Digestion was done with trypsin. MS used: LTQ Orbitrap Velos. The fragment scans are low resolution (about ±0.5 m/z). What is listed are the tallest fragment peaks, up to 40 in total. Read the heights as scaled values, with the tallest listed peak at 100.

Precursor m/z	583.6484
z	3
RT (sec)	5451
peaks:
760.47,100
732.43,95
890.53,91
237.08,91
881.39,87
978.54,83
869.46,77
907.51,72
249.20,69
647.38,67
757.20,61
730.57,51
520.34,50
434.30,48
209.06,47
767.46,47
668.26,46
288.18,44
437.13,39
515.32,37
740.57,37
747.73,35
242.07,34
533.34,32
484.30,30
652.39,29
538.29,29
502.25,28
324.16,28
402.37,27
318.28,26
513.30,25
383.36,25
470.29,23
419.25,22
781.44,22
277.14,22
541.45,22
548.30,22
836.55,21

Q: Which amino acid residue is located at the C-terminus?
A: That is lysine (K).

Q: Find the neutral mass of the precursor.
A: With 1.00728 as the proton mass, (m/z − 1.00728) × 3 = 1747.923 Da.

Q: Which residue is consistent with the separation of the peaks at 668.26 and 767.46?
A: For a gap of 99.20, the match is valine (V), with residue mass 99.07.

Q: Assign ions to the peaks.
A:
| m/z | ion |
|---|---|
| 732.43 | y(6) |
| 237.08 | b(2) |
| 869.46 | y(7) |
| 757.20 | y(13)++ |
| 767.46 | b(7) |
| 668.26 | b(6) |
| 242.07 | b(4)++ |
| 538.29 | b(10)++ or y(14)+++ |
| 502.25 | b(13)+++ |
| 318.28 | b(3)-H2O |
| 383.36 | y(3) |
| 541.45 | y(9)++ |

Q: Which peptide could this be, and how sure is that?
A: HVVFGQVLHGYEHVK (99%)

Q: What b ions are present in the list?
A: b2, b4, b6, b7 and b13.

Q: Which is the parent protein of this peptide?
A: Peptidyl-prolyl cis-trans isomerase (CGC20_4165, A0A3S7X410), residues 186 to 200.

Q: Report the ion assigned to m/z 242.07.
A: Assignment for m/z 242.07: b(4)++, i.e. the first 4 residues (HVVF), charge 2+.

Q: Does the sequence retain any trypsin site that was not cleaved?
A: No site was missed.